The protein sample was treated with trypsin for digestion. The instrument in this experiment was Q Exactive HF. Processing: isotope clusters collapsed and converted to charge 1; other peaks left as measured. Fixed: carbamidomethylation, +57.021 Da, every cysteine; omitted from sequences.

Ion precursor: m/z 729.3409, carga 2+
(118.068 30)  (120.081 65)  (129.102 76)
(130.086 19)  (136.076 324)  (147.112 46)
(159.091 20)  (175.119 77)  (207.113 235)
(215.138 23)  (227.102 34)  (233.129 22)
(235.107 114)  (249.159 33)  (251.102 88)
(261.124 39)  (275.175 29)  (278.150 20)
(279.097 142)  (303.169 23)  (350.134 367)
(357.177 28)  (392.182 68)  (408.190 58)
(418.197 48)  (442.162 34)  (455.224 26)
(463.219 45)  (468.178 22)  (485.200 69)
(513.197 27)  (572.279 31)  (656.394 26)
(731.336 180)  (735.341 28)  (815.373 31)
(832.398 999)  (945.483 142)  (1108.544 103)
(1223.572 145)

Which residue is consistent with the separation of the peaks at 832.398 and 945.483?
The residue mass of leucine or isoleucine (L/I) is 113.084, which matches the gap of 113.085.

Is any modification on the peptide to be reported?
No, nothing to report.

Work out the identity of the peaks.
175.119 -> y1, 572.279 -> y4, 735.341 -> y5, 832.398 -> y6, 945.483 -> y7, 1108.544 -> y8, 1223.572 -> y9, 235.107 -> b2, 350.134 -> b3, 513.197 -> b4, 408.190 -> y3-NH3, 815.373 -> y6-NH3, 207.113 -> a2, 485.200 -> a4, 233.129 -> internal PY-CO, 251.102 -> internal YS, 261.124 -> internal PY, 279.097 -> internal YD, 392.182 -> internal DYL, 442.162 -> internal YDY, 120.081 -> F immonium, 136.076 -> Y immonium

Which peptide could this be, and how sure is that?
1) AYDYLPYFYSR (firm, 99%)

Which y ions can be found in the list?
y1, y4, y5, y6, y7, y8 and y9.

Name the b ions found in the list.
b2, b3 and b4.

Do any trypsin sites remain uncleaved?
No missed sites.